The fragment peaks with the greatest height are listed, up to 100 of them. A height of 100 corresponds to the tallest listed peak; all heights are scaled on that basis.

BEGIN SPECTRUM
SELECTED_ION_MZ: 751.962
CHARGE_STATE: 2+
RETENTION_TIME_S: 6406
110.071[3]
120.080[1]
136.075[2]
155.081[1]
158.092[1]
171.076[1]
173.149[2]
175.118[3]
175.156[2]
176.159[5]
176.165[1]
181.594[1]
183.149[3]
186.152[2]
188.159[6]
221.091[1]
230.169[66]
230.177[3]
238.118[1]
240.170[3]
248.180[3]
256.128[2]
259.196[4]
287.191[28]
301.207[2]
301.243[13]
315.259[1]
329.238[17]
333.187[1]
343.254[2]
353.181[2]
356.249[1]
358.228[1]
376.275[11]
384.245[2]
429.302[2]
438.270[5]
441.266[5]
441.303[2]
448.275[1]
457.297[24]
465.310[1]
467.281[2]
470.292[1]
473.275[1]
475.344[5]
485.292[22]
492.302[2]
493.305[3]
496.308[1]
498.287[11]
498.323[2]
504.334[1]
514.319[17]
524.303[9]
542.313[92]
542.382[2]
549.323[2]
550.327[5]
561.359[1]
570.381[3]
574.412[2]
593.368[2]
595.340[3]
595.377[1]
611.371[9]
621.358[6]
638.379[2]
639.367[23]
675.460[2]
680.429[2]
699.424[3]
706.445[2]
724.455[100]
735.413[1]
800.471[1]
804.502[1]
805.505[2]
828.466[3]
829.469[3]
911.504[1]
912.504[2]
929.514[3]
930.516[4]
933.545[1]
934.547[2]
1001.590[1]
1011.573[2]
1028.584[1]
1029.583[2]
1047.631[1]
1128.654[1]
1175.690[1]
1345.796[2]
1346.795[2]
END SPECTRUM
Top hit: [TMT6plex]-VQLEETVVK[TMT6plex] 0.99
Modifications: a TMT 6/10/11-plex tag on the N-terminus and a TMT 6/10/11-plex tag on K9; Formula: C62[13C]8H121N13[15N]2O20; Theoretical neutral mass: 1501.9121 Da; Matched intensity: 27%; Bonds covered: 8 of 8; Observed mass: 1501.909 Da
Matched peaks: 376.275 y(1)+ | 475.344 y(2)+ | 574.412 y(3)+ | 675.460 y(4)+ | 804.502 y(5)+ | 933.545 y(6)+ | 467.281 y(6)++ | 329.238 b(1)+ | 457.297 b(2)+ | 570.381 b(3)+ | 699.424 b(4)+ | 828.466 b(5)+ | 929.514 b(6)+ | 1028.584 b(7)+ | 911.504 b(6)-H2O+ | 301.243 a(1)+ | 429.302 a(2)+ | 542.382 a(3)+ | 800.471 a(5)+ | 230.169 cleaved tag | 829.469 b(5)+ isotope

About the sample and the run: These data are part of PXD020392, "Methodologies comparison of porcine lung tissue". In terms of species, the sample is from Sus scrofa domesticus. Lung proteins extracted by boiling in SDS/NP-40 lysis buffer, BCA and in-gel quantitation, TMT 11-plex labelling, peptide fractionation, Orbitrap LC-MS with MS2, SPS-MS3 or RTS-MS3 acquisition. Sample details: material: lung tissue; tmt mix: control and hydrogen sulfide inhalation lung samples; fraction: fraction 4. The peptides come from proteins digested with trypsin. The fragmentation method was HCD, and the measurements were made on Orbitrap Fusion Lumos.